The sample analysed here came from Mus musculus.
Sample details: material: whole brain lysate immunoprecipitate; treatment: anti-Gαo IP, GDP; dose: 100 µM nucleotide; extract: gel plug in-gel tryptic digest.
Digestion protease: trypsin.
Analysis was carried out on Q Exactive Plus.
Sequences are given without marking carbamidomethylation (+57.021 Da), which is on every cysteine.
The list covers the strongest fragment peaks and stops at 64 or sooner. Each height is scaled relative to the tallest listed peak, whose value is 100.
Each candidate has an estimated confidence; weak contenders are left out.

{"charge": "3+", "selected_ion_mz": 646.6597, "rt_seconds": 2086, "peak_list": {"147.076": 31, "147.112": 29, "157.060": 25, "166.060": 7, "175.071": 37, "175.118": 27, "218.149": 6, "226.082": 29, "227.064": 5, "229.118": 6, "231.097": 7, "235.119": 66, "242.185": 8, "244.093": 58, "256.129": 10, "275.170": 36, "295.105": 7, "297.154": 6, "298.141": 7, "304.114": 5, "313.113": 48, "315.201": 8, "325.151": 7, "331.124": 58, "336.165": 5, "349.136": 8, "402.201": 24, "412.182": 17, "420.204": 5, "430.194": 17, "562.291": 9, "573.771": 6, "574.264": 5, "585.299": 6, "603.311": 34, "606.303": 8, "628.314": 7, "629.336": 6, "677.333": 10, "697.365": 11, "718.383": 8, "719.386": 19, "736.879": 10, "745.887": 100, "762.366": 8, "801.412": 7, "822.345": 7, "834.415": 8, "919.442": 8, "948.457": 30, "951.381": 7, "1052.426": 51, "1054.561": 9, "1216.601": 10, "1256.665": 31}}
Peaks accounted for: 147.112 [y1]; 218.149 [y2]; 275.170 [y3]; 801.412 [y8]; 1054.561 [y10]; 1256.665 [y12]; 697.365 [y13²⁺]; 745.887 [y14²⁺]; 175.071 [b2]; 349.136 [b4]; 736.879 [y14-H2O²⁺]; 157.060 [b2-H2O]; 244.093 [b3-H2O]; 331.124 [b4-H2O]; 430.194 [b5-H2O]; 1216.601 [b12-H2O]; 147.076 [a2]; 235.119 [int(PH)]; 336.165 [int(PHT)]
Leading candidate: SSSSVPHTTPRPVSQDGAK
Confidence in the match: confident
Modifications: none
Elemental formula: C80H132N26O30
Precursor mass error: -1.5 ppm
Share of listed intensity explained: 54%
Backbone bonds with an ion: 10 of 18
Taxon: Mus musculus
Precursor neutral mass: 1936.957 Da
Residues whose order the peaks leave open: P10-R11, P12-D16